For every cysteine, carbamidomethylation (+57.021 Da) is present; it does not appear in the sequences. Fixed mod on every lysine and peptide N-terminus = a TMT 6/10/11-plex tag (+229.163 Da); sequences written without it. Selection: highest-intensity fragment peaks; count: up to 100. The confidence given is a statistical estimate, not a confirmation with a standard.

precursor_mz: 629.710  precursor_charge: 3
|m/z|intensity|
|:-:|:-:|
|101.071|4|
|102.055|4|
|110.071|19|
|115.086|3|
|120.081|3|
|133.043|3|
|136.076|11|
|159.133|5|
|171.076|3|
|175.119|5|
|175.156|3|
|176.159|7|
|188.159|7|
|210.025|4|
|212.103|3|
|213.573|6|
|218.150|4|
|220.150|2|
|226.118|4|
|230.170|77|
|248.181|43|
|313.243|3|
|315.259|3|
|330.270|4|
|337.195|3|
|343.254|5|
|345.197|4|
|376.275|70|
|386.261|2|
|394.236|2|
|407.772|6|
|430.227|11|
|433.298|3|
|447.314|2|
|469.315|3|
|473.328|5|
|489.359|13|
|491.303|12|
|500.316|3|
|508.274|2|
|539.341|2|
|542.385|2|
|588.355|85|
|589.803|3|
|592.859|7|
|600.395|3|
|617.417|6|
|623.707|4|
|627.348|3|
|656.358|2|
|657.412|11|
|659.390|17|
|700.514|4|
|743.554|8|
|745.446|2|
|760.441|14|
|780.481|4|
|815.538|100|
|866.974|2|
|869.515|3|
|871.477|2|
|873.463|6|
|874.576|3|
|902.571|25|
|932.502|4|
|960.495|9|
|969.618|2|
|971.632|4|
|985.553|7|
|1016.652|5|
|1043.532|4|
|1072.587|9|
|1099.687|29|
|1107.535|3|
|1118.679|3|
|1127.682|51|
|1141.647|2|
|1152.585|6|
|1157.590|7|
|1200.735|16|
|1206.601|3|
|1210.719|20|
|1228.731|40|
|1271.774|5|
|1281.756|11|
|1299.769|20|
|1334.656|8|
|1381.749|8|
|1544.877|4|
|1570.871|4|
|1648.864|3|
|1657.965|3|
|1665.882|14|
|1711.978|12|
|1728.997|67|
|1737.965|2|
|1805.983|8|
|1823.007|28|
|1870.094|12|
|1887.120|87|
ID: LKDSPQTAPDK, probability 99%
Modified residues: only the fixed ones
Explained intensity: 60%
Cleavages seen: 10 of 10
Source protein: Mucin-6 (MUC6, Q6W4X9)
Location: 32-42
Species: Homo sapiens
Measured neutral mass: 1886.108 Da
Peak labels: immonium Q 101.07 | internal PQ 226.12 | cleaved tag 230.17 | a_1 315.26 | b_1 343.25 | y_1 376.28 | y_2 491.30 | b_5++ 500.32 | y_3 588.36 | precursor-H2O+++ 623.71 | y_4 659.39 | b_2 700.51 | y_5 760.44 | b_3 815.54 | y_6-NH3 871.48 | a_4 874.58 | b_4 902.57 | y_7 985.55 | y_8 1072.59 | a_6 1099.69 | b_6 1127.68 | a_7 1200.74 | b_7-H2O 1210.72 | b_7 1228.73 | a_8 1271.77 | b_8-H2O 1281.76 | b_8 1299.77 | y_10 1544.88 | precursor 1887.12

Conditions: The sample analysed here came from Homo sapiens. Experimental condition: material: esophageal biopsy; multiplexed: Barrett's esophagus, paired adjacent normal and non-Barrett's control biopsies. Enzyme: trypsin. Measurements were performed with Q Exactive HF-X as the instrument. These are deconvoluted peaks, so an ion of higher charge, the precursor included, can appear at its 1+ m/z.